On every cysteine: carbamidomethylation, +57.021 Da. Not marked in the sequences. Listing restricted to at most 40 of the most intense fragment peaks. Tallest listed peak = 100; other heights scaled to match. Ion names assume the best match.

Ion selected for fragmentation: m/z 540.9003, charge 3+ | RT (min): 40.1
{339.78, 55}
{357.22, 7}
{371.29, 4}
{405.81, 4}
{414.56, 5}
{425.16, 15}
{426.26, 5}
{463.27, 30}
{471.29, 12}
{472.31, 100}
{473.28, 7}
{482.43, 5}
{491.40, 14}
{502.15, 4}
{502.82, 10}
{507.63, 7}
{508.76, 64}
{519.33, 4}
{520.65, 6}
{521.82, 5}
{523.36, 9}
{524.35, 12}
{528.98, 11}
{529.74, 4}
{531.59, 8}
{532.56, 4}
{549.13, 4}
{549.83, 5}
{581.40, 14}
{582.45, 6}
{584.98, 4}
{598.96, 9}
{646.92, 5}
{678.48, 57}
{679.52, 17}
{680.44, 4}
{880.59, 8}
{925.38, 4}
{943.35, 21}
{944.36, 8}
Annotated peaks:
  425.16 y3
  524.35 y4
  581.40 y5
  678.48 y6
  339.78 y6 2+
  880.59 y8
  646.92 y12 2+
  523.36 b4
  371.29 b6 2+
  943.35 b8
  472.31 b8 2+
  598.96 b11 2+
  925.38 b8-H2O
  463.27 b8-H2O 2+
  426.26 y3 M+1
  582.45 y5 M+1
  679.52 y6 M+1
  944.36 b8 M+1
Suggested sequence: [Formyl]-YHGHSMSDPGVSYR
Reliability: probable
Next best: none in contention
Calculated mass: 1619.6787 Da
Mass error: +0.2 ppm
Intensity explained: 66%
Bond coverage: 7 of 13
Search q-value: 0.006
From protein: Pyruvate dehydrogenase E1 component subunit alpha, somatic form, mitochondrial (Pdha1, P35486)
Taxon: Mus musculus
Neutral mass: 1619.679 Da
Residues the ladder does not order: Y1-H2, G3-H4, S5-M6, S7-D8, S12-R14

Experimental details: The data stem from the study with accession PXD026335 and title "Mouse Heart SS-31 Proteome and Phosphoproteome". Sample origin: Mus musculus. Proteolytic enzyme: trypsin. MS/MS fragmentation: CID. Fragment tolerance: 0.5 m/z.